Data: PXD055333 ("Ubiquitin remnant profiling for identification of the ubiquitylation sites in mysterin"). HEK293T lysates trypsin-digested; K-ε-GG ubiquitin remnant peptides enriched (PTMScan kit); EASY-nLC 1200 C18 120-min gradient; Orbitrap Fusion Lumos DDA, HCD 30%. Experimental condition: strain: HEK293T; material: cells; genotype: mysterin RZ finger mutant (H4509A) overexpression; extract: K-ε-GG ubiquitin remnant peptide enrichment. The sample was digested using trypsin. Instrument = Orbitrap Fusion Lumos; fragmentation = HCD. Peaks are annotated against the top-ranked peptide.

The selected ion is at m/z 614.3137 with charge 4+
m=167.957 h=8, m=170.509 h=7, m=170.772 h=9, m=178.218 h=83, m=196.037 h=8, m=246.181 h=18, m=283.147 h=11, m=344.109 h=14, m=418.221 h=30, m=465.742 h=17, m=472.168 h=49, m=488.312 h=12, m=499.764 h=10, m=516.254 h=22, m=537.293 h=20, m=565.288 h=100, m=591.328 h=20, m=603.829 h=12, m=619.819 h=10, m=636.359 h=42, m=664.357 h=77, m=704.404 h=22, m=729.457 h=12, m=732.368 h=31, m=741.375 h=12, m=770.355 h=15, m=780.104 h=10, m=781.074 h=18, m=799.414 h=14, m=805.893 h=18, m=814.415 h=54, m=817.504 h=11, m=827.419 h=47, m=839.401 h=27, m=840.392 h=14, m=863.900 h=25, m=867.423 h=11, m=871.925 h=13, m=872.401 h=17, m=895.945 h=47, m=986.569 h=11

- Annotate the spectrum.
  246.181,y2
283.147,b5 2+
418.221,b4
537.293,a5
565.288,b5
619.819,y11 2+
636.359,a6
664.357,b6
729.457,y6
732.368,y13-NH3 2+
770.355,b13 2+
805.893,b14 2+
814.415,y14 2+
827.419,b7
895.945,y15 2+
986.569,y9

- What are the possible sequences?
  1. RGFGFVYFQNHDAADK[GG]AAVVK | 0.90
2. RGFGFVYFQNHDAADKAAVVK[GG] | 0.05
The fragments leave the site open.

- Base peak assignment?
  m/z 565.288 is labelled b5, which refers to the first 5 residues (RGFGF), charge 1+.

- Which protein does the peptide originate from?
  Heterogeneous nuclear ribonucleoprotein A0 (HNRNPA0, Q13151), residues 139 to 159.

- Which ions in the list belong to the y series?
  y2, y6, y9, y11, y14 and y15.